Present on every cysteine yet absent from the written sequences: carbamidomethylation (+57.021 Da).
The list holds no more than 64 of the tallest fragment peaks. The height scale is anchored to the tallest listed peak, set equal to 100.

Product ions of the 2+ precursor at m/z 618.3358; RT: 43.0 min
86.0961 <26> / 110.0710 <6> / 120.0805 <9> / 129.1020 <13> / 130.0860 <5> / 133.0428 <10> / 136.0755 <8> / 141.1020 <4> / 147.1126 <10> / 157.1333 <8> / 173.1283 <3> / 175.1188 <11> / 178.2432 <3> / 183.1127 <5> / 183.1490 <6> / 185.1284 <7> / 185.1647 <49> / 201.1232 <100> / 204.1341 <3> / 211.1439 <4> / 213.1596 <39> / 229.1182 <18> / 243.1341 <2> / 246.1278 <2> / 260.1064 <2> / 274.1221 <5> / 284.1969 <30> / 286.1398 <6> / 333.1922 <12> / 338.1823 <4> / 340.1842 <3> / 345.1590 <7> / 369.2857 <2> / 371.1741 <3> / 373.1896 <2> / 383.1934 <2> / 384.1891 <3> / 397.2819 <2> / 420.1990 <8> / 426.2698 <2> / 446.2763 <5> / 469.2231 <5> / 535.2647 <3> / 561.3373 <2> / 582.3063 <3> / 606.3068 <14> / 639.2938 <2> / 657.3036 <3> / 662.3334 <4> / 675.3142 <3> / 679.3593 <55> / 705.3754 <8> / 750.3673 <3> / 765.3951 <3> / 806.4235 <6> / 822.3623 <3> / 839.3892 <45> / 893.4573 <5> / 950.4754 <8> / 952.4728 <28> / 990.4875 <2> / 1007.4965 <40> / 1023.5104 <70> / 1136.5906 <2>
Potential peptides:
1. VIALCPIMYR [firm, 99%]
Precursor error: +0.3 ppm; Matched intensity: 59%; Bond coverage: 9 of 9; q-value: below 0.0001; Order not fixed by the main ion series: none
Marked peaks: {"1023.5104": "y8", "679.3593": "y5", "185.1647": "a2", "839.3892": "y6", "213.1596": "b2", "284.1969": "b3", "952.4728": "y7", "86.0961": "imm(L/I)", "175.1188": "y1", "133.0428": "imm(C(cam))", "157.1333": "int(IA-CO)", "420.1990": "y6++", "136.0755": "imm(Y)", "185.1284": "int(IA)", "345.1590": "int(ALC)", "183.1490": "int(PI-CO)", "274.1221": "int(LC)", "469.2231": "y3", "338.1823": "y2", "662.3334": "y5-NH3", "211.1439": "int(PI)", "582.3063": "y4", "371.1741": "int(LCP)", "340.1842": "y5++", "822.3623": "y6-NH3", "369.2857": "a4", "397.2819": "b4", "1136.5906": "y9", "246.1278": "int(LC-CO)"}
Likely also present: DLGGSTVCLWK, charge 2, m/z 618.31; its peaks: y1 147.1126, b2 229.1182, b3 286.1398, y2 333.1922, y3 446.2763, y4 606.3068, y5 705.3754, y6 806.4235, y7 893.4573, y8 950.4754, y9 1007.4965

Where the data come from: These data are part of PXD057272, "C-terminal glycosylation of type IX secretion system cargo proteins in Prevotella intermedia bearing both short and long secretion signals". Derived from Prevotella intermedia ATCC 25611 = DSM 20706. The proteins had been digested by trypsin. Recorded on Orbitrap Fusion Lumos.